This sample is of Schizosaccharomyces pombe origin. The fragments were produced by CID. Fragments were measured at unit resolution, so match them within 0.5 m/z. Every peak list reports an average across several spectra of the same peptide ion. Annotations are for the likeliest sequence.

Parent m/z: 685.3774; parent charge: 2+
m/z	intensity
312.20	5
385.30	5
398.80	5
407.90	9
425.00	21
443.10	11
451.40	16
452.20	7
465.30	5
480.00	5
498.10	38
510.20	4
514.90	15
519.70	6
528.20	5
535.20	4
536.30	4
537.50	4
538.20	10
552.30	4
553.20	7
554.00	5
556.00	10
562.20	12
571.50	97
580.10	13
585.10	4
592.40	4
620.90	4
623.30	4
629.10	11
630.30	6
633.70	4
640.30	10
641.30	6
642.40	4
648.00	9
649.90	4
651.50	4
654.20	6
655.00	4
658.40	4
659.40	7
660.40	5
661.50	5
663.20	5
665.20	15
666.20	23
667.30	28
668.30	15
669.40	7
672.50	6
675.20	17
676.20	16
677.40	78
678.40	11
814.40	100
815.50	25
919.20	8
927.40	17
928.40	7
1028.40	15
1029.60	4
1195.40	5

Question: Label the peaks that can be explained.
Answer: {"407.90": "y6++", "425.00": "b4-H2O", "443.10": "b4", "451.40": "y3 or b8-H2O++", "514.90": "y8++", "528.20": "a5", "538.20": "b5-H2O", "556.00": "b5", "562.20": "y4-H2O or y9-H2O++", "571.50": "y9++", "580.10": "y4", "629.10": "y10++", "675.20": "b6-H2O", "677.40": "y5", "678.40": "y5 13C", "814.40": "y6", "815.50": "y6 13C", "919.20": "b8", "927.40": "y7", "928.40": "y7 13C", "1028.40": "y8", "1029.60": "y8 13C", "1195.40": "b10"}

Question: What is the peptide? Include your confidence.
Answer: IDITLHPELYR (99%)

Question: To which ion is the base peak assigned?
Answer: The peak at m/z 814.40 is assigned to y6, which represents the last 6 residues (HPELYR), charge 1+.

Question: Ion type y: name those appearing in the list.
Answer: y4, y5, y6, y7, y8, y9 and y10.

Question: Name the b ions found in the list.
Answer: b4, b5, b8 and b10.

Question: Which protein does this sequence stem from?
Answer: Fimbrin (fim1, O59945), residues 237 to 247.